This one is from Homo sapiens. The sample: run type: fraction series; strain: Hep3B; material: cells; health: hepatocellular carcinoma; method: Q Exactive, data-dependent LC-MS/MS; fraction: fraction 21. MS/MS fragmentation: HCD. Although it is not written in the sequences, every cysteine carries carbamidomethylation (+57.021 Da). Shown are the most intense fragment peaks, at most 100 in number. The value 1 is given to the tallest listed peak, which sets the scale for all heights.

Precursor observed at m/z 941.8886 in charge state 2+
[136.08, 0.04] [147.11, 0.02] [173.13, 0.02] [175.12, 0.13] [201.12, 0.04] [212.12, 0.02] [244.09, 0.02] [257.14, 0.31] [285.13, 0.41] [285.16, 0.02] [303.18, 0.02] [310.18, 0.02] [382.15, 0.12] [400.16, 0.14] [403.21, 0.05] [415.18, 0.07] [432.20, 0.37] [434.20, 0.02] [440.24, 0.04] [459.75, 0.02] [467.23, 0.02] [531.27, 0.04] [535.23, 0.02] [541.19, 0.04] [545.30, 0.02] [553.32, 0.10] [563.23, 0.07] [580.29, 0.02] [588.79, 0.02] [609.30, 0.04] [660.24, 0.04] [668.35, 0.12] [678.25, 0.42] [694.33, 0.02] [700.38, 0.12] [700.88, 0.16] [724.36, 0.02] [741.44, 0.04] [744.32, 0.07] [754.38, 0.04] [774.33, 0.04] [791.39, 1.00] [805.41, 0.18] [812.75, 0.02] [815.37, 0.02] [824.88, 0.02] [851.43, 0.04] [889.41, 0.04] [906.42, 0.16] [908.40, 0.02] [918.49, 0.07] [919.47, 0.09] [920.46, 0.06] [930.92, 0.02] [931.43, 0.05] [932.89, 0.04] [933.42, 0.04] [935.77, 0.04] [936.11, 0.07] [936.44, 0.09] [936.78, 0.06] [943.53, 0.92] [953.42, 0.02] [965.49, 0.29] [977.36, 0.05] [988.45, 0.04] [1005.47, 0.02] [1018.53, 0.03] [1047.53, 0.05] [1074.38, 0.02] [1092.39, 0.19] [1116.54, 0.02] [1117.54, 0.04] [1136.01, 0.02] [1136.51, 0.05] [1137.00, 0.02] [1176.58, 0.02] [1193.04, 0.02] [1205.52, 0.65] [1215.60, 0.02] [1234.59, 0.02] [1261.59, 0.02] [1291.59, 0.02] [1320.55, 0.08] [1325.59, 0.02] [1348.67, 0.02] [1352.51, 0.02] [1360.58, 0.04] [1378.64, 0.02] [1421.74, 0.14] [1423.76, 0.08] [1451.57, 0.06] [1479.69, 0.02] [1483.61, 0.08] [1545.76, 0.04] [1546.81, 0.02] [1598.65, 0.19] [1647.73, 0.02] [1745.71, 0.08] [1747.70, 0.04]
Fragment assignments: {"y1 +R": 175.12, "y3 +PC": 432.20, "y4 +V": 531.27, "y5 +Y": 694.33, "y6 +P": 791.39, "y7 +D": 906.42, "y10 +PSD": 1205.52, "y11 +D": 1320.55, "y12 +Y": 1483.61, "y13 +D": 1598.65, "y14 +F": 1745.71, "b2 +HF": 285.13, "b3 +D": 400.16, "b4 +Y": 563.23, "b5 +D": 678.25, "b8 +PSD": 977.36, "b9 +D": 1092.39, "b11 +PY": 1352.51, "b12 +V": 1451.57, "b3-H2O": 382.15, "b5-H2O": 660.24, "b9-H2O": 1074.38, "a2": 257.14, "a4": 535.23, "p-H2O++": 932.89, "internal FDYD": 541.19, "Imm-Y": 136.08}
Shortlist: {"HFDYDPSDDPYVPCR": 0.99}
Precursor mass error: -0.1 ppm | Intensity explained: 53% | Bonds covered: 11 of 14 | Protein's organism: Homo sapiens | Residues whose order the peaks leave open: P6-D8, P13-C14